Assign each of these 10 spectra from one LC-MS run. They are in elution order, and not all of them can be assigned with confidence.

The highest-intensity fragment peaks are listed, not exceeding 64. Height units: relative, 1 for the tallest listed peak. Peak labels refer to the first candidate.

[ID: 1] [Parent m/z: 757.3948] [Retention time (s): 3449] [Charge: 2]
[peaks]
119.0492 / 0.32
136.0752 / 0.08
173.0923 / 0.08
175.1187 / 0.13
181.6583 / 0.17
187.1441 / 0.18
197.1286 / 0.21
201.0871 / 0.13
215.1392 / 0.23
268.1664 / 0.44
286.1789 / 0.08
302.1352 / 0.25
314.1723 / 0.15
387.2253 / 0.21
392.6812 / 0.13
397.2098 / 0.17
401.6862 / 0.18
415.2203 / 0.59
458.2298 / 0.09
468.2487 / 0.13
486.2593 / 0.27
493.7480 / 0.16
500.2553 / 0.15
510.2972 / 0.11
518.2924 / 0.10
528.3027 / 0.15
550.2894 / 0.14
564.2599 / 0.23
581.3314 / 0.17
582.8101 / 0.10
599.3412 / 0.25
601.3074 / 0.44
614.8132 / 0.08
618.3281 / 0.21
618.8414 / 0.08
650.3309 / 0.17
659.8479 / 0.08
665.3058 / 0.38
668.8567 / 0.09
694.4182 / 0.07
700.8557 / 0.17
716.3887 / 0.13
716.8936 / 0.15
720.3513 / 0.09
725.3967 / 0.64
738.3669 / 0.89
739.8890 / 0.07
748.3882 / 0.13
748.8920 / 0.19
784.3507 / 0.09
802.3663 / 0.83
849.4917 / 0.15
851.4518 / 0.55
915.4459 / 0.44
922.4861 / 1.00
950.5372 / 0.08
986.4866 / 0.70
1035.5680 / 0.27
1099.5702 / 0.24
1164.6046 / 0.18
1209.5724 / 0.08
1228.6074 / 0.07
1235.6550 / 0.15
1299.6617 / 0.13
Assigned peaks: internal TA at 173.0923 | y1+ at 175.1187 | a2+ at 187.1441 | b2-H2O+ at 197.1286 | internal AE at 201.0871 | b2+ at 215.1392 | b3-H2O+ at 268.1664 | b3+ at 286.1789 | internal TAE at 302.1352 | internal AEI at 314.1723 | a4+ at 387.2253 | y7-H2O++ at 392.6812 | b4-H2O+ at 397.2098 | y7++ at 401.6862 | b4+ at 415.2203 | y8++ at 458.2298 | y9++ at 493.7480 | b5-H2O+ at 510.2972 | y10-CH4SO++ at 518.2924 | b5+ at 528.3027 | y10++ at 550.2894 | y5+ at 564.2599 | b6-H2O+ at 581.3314 | y11-CH4SO++ at 582.8101 | b6+ at 599.3412 | y6-CH4SO+ at 601.3074 | y11++ at 614.8132 | y12-CH4SO++ at 618.3281 | y12++ at 650.3309 | y6+ at 665.3058 | y13-CH4SO++ at 668.8567 | b7-H2O+ at 694.4182 | y13++ at 700.8557 | precursor-CH4SO++ at 725.3967 | y7-CH4SO+ at 738.3669 | precursor-H2O++ at 748.3882 | precursor-NH3++ at 748.8920 | y7-H2O+ at 784.3507 | y7+ at 802.3663 | b8+ at 849.4917 | y8-CH4SO+ at 851.4518 | y8+ at 915.4459 | y9-CH4SO+ at 922.4861 | b9+ at 950.5372 | y9+ at 986.4866 | y10-CH4SO+ at 1035.5680 | y10+ at 1099.5702 | y11+ at 1228.6074 | y12-CH4SO+ at 1235.6550 | y12+ at 1299.6617
Best candidate: LTAEIALHTGM(+15.99)ANR
Probability correct: 99%
Monoisotopic mass: 1512.7719 Da
Mass error: +2.1 ppm
Backbone bonds with an ion: 10 of 13
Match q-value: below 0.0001

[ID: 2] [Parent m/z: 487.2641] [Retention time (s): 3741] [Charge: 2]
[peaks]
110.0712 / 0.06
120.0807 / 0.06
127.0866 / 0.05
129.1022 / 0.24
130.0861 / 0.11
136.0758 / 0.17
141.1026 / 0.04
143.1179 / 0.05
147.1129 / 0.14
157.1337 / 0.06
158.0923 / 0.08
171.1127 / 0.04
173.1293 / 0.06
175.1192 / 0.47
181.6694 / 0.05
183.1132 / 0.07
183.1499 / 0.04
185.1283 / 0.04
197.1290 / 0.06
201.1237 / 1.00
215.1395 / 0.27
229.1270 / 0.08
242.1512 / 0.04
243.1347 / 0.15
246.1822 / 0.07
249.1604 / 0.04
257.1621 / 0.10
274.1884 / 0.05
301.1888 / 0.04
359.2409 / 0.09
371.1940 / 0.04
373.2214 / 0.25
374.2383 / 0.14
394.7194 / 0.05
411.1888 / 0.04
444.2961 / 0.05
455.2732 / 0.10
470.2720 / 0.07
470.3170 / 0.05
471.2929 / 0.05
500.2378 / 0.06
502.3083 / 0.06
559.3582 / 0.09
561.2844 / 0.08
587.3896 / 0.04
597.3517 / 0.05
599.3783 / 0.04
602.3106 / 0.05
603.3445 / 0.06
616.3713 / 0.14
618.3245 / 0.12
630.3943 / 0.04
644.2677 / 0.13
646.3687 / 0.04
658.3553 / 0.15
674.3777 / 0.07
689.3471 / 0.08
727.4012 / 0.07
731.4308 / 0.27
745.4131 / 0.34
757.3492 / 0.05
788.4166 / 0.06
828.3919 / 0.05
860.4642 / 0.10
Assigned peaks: y1-H2O+ at 129.1022 | y1-NH3+ at 130.0861 | y1+ at 147.1129 | a2+ at 201.1237 | internal LGA at 242.1512 | y2+ at 246.1822 | internal ELGA at 371.1940 | y4+ at 374.2383 | y6+ at 616.3713 | y7-H2O+ at 727.4012 | y7+ at 745.4131
Best candidate: DLEELGAVK
Probability correct: 98%
Monoisotopic mass: 972.5128 Da
Mass error: +0.9 ppm
Backbone bonds with an ion: 5 of 8
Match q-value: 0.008

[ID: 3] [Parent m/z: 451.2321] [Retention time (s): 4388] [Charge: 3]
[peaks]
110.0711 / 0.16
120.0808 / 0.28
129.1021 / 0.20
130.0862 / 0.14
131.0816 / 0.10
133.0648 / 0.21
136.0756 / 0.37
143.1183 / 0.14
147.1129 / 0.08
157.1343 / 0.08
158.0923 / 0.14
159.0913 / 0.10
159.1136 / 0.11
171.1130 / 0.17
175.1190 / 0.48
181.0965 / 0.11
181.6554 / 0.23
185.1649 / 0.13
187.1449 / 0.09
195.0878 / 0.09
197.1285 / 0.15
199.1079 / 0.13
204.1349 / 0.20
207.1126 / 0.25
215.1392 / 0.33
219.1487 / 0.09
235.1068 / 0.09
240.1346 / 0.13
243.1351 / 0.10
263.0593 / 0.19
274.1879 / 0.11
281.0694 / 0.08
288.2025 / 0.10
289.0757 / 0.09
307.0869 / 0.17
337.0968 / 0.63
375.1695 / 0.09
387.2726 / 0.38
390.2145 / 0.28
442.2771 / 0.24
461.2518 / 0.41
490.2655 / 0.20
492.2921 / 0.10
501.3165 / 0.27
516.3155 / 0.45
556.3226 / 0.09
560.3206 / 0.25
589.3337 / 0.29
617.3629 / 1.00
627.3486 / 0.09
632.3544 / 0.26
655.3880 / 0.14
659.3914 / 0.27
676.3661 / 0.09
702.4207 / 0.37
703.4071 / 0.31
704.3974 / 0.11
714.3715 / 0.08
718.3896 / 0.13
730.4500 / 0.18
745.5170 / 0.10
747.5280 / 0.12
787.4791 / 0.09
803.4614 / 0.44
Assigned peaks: imm. Y at 136.0756 | y1-NH3+ at 158.0923 | y1+ at 175.1190 | a2+ at 207.1126 | b2+ at 235.1068 | y2+ at 274.1879 | y3+ at 387.2726 | y4+ at 501.3165 | y5+ at 632.3544
Best candidate: AYANASAAMNLVR
Probability correct: 99%
Monoisotopic mass: 1350.6714 Da
Mass error: +2.3 ppm
Backbone bonds with an ion: 6 of 12
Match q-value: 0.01

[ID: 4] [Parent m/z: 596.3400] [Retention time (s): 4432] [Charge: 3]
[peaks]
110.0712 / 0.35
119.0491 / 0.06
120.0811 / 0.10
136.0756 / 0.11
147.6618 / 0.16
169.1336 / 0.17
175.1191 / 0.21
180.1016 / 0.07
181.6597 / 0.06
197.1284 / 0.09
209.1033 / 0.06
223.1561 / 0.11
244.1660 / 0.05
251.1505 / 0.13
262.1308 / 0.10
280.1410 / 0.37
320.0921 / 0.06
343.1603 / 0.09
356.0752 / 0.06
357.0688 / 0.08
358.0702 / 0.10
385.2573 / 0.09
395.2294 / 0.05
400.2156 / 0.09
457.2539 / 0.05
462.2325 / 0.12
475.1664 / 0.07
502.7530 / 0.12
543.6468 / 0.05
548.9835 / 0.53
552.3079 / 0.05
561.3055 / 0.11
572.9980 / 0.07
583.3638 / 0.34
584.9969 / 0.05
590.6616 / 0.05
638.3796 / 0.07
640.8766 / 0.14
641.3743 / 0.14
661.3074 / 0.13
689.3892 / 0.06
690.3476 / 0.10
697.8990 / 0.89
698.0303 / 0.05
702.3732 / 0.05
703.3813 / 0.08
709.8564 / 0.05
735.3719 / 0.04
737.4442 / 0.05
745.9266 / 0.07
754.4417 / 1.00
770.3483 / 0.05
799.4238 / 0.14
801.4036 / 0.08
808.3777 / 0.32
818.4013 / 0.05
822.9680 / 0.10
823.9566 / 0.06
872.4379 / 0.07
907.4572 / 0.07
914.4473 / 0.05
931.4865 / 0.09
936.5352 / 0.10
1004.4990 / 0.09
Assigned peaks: imm. H at 110.0712 | y1+ at 175.1191 | internal AH at 209.1033 | internal HL-CO at 223.1561 | internal HL at 251.1505 | b3-H2O+ at 262.1308 | b3+ at 280.1410 | internal LND at 343.1603 | y3+ at 385.2573 | y14+++ at 548.9835 | y10++ at 583.3638 | precursor-NH3+++ at 590.6616 | y5-NH3+ at 638.3796 | y11++ at 640.8766 | y11++ 13C at 641.3743 | y12-NH3++ at 689.3892 | y12++ at 697.8990 | y6-NH3+ at 737.4442 | y13-NH3++ at 745.9266 | y13++ at 754.4417 | y14++ at 822.9680 | y8-NH3+ at 936.5352
Best candidate: AAHLNDLVAQVNRPLR
Probability correct: 99%
Monoisotopic mass: 1785.9962 Da
Mass error: +1.1 ppm
Backbone bonds with an ion: 7 of 15
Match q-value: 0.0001

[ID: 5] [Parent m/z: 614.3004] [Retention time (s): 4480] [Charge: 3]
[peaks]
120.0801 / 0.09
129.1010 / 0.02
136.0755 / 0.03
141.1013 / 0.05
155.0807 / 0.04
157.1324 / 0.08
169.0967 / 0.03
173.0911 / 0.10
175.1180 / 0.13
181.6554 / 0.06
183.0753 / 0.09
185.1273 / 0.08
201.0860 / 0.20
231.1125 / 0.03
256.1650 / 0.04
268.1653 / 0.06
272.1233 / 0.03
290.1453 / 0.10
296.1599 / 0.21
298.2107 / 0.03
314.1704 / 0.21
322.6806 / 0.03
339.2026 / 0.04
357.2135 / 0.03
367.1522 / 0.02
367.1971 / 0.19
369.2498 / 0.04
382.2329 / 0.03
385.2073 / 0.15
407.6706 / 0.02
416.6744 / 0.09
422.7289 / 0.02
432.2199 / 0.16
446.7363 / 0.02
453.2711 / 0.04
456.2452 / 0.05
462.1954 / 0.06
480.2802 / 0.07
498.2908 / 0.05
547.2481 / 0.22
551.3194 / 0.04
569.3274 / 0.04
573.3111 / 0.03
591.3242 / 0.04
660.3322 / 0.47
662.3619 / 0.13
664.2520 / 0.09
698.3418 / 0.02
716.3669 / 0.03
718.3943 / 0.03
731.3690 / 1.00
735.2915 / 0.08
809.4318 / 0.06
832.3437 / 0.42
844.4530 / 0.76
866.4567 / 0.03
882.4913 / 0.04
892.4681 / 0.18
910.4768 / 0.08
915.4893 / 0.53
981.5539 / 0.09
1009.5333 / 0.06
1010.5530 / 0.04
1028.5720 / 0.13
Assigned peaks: imm. F at 120.0801 | imm. Y at 136.0755 | y1+ at 175.1180 | internal VPA at 268.1653 | y2+ at 290.1453 | b6-H2O++ at 322.6806 | y8-H2O++ at 407.6706 | y8++ at 416.6744 | b8-H2O++ at 446.7363 | y4+ at 462.1954 | b5-H2O+ at 573.3111 | b5+ at 591.3242 | b6+ at 662.3619 | y6+ at 664.2520 | y7+ at 735.2915 | b7+ at 809.4318 | y8+ at 832.3437 | b8-H2O+ at 892.4681 | b8+ at 910.4768
Best candidate: RGYITAFTVPASDGDDR
Probability correct: 99%
Monoisotopic mass: 1839.8751 Da
Mass error: +2.3 ppm
Backbone bonds with an ion: 10 of 16
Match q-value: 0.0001
Probable co-eluting peptide: EALALALDQER/2 at m/z 614.83, with b2+ at 201.0860 | b3+ at 314.1704 | b4+ at 385.2073 | y3+ at 432.2199 | b5+ at 498.2908 | y4+ at 547.2481 | b6+ at 569.3274 | y5+ at 660.3322 | y6+ at 731.3690 | y7+ at 844.4530 | y8+ at 915.4893 | y9+ at 1028.5720

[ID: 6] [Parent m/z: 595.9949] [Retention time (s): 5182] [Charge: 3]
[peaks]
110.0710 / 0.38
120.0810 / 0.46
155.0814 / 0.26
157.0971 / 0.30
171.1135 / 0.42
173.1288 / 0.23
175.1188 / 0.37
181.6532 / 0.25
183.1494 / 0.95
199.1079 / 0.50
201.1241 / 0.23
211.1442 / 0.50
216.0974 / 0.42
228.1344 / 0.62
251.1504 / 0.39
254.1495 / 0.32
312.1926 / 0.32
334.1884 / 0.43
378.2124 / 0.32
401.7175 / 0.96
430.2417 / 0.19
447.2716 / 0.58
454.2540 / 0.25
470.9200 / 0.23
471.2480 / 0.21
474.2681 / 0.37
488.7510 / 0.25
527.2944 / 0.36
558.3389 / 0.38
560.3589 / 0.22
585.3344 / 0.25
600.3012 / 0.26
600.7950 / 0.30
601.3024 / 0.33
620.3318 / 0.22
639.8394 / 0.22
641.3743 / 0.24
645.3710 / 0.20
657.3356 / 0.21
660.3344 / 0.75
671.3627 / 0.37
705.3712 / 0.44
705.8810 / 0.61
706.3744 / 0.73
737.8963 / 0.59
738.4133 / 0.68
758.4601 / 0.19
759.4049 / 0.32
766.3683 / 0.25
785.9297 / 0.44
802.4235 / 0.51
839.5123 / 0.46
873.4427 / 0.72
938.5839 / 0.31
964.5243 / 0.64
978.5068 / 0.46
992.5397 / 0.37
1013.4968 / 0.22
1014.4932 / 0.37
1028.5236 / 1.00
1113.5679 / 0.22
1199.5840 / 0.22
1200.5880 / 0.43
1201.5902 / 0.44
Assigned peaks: imm. H at 110.0710 | a2+ at 171.1135 | y1+ at 175.1188 | b2+ at 199.1079 | b3+ at 312.1926 | internal PVH at 334.1884 | y7++ at 401.7175 | internal LPVH at 447.2716 | y5+ at 558.3389 | y11++ at 639.8394 | y6-CH4SO+ at 641.3743 | b6+ at 645.3710 | y6+ at 705.3712 | y13++ at 737.8963 | b7+ at 758.4601 | y14-NH3++ at 785.9297 | y7+ at 802.4235 | y9-CH4SO+ at 964.5243 | y9+ at 1028.5236
Best candidate: TPLPVHLPEPM(+15.99)AAQLR
Probability correct: 99%
Monoisotopic mass: 1784.9607 Da
Mass error: +1.2 ppm
Backbone bonds with an ion: 9 of 15
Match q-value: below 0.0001

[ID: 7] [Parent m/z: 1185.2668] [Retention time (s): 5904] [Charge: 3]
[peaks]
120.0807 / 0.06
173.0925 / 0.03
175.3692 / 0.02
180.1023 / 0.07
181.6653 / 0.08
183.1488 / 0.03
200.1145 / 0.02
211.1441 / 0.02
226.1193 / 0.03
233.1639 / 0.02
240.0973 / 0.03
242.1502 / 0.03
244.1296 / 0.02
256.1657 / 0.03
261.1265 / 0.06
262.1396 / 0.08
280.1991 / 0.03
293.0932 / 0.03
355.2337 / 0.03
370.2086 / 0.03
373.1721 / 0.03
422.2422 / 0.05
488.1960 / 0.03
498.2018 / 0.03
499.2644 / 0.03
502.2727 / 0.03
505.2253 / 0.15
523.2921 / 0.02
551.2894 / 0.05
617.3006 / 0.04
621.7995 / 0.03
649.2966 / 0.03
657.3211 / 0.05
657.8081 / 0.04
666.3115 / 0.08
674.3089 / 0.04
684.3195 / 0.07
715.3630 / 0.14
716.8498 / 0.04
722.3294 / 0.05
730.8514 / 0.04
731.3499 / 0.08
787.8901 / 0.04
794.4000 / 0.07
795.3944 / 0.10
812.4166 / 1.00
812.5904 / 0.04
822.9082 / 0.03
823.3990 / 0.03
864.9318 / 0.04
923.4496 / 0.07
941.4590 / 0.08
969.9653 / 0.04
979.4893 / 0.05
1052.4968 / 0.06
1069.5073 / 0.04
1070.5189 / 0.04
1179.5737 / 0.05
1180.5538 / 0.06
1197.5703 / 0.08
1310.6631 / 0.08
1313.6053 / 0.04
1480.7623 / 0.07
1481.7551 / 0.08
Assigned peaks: imm. F at 120.0807 | internal AT at 173.0925 | internal PL-CO at 183.1488 | internal PL at 211.1441 | internal LQ at 242.1502 | y2-H2O+ at 244.1296 | b2+ at 261.1265 | y2+ at 262.1396 | internal ILQ at 355.2337 | internal LQQ at 370.2086 | y3-H2O+ at 373.1721 | internal PPLN at 422.2422 | y4-NH3+ at 488.1960 | b5+ at 502.2727 | y4+ at 505.2253 | b6+ at 617.3006 | b12++ at 621.7995 | b13++ at 657.3211 | internal PPLNED at 666.3115 | y6+ at 715.3630 | b14-NH3++ at 722.3294 | b14++ at 730.8514 | y7-H2O+ at 794.4000 | y7-NH3+ at 795.3944 | y7+ at 812.4166 | b16++ at 822.9082 | b17-NH3++ at 864.9318 | y8-H2O+ at 923.4496 | y8+ at 941.4590 | b20-NH3++ at 979.4893 | y9-NH3+ at 1052.4968 | y9+ at 1069.5073 | b10+ at 1070.5189 | precursor-NH3+++ at 1179.5737 | y10-NH3+ at 1180.5538 | y10+ at 1197.5703 | y11+ at 1310.6631 | b13+ at 1313.6053 | y13+ at 1480.7623 | y13+ 13C at 1481.7551
Best candidate: IM(+15.99)AGLDKPNNGDAFLATGATVGILQQEPPLNEDK
Probability correct: 99%
Monoisotopic mass: 3552.7770 Da
Mass error: +0.4 ppm
Backbone bonds with an ion: 17 of 33
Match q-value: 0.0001

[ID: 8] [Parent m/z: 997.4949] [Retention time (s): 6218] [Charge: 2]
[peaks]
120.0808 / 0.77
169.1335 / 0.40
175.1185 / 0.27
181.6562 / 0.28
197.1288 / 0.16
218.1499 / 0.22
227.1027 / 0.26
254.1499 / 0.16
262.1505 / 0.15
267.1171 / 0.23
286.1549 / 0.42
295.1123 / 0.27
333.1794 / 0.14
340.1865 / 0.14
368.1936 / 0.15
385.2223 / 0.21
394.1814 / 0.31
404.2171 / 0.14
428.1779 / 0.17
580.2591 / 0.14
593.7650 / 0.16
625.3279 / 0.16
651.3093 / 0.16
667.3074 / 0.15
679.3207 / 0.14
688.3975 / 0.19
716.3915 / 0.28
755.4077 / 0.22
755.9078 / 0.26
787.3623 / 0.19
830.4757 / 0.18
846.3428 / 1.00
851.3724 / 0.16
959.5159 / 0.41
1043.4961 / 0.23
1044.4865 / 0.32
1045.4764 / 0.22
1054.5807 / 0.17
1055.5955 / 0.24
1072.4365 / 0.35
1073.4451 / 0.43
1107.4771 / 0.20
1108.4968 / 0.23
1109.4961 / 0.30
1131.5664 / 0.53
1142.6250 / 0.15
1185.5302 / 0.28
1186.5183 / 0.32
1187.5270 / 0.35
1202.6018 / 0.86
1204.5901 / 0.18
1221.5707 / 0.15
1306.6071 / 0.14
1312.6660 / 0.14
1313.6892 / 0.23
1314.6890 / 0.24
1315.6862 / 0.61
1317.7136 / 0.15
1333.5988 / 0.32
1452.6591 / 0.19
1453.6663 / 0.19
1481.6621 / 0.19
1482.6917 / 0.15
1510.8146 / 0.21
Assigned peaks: imm. F at 120.0808 | y1+ at 175.1185 | a2+ at 267.1171 | y2-H2O+ at 286.1549 | b2+ at 295.1123 | b3+ at 394.1814 | b6+ at 679.3207 | y6+ at 688.3975 | y9+ at 959.5159 | y11+ at 1131.5664 | y12+ at 1202.6018 | b13+ at 1306.6071 | y13+ at 1315.6862
Best candidate: M(+15.99)FVDGLIAGDVGDITLGER
Probability correct: 90%
Monoisotopic mass: 1992.9826 Da
Mass error: -3.7 ppm
Backbone bonds with an ion: 8 of 18
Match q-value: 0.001
Probable co-eluting peptide: AVC(+57.02)RDEDPELFFPVGNSGPALAQIADAK/3 at m/z 996.49, with y2+ at 218.1499 | y3+ at 333.1794 | y4+ at 404.2171 | y7+ at 716.3915 | b7+ at 846.3428 | b9+ at 1072.4365 | b10+ at 1185.5302

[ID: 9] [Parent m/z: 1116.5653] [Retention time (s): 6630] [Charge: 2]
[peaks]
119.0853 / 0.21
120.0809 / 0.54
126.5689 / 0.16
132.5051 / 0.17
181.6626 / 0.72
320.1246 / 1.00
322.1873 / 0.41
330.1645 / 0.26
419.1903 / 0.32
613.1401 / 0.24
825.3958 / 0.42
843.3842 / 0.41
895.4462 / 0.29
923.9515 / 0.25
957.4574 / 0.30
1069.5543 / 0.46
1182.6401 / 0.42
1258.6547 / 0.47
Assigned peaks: imm. F at 120.0809 | b3+ at 320.1246 | b4+ at 419.1903 | y7+ at 843.3842 | y9+ at 1069.5543 | y10+ at 1182.6401 | b13-H2O+ at 1258.6547
Best candidate: DGFVFGEGGALLLIETEEHAK
Probability correct: 90%
Monoisotopic mass: 2231.1110 Da
Mass error: +2.3 ppm
Backbone bonds with an ion: 5 of 20
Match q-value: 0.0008

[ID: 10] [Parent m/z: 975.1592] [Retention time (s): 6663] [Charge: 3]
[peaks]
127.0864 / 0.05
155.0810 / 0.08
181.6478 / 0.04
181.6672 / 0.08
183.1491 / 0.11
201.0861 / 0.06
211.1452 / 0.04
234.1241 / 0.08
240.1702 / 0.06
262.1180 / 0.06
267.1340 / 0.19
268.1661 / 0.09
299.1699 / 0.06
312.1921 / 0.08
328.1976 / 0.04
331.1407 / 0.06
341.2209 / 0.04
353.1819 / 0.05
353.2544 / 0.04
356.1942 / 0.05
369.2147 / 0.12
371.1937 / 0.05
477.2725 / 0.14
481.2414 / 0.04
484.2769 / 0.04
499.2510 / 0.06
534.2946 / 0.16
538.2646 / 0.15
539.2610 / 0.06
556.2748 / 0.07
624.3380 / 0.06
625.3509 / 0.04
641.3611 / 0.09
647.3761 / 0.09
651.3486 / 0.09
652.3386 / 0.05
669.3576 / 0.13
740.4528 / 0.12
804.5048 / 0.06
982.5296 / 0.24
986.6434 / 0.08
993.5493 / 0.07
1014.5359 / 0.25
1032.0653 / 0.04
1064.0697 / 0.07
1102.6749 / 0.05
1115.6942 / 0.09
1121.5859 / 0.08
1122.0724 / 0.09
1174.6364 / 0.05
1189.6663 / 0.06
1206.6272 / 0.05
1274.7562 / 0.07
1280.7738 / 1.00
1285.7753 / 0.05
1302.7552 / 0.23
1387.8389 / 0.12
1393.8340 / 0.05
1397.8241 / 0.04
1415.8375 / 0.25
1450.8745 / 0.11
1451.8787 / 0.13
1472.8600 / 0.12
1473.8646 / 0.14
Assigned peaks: a2+ at 234.1241 | b2+ at 262.1180 | b3-H2O+ at 331.1407 | y7+ at 740.4528 | y20-CH4SO++ at 982.5296 | y20++ at 1014.5359 | y21-CH4SO++ at 1032.0653 | y21++ at 1064.0697 | y22++ at 1121.5859 | y24-CH4SO++ at 1174.6364 | y24++ at 1206.6272 | y13-H2O+ at 1302.7552
Best candidate: NFSYGLDVPAM(+15.99)GGMFAPLIADGALARPR
Probability correct: 30%
Next best: NFSYGLDVPAMGGM(+15.99)FAPLIADGALARPR - 30%; anything else - 40%

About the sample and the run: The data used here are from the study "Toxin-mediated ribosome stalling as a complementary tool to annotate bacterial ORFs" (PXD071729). Species sampled: Mycobacterium tuberculosis H37Rv. Digest: trypsin. Source instrument: Orbitrap Eclipse.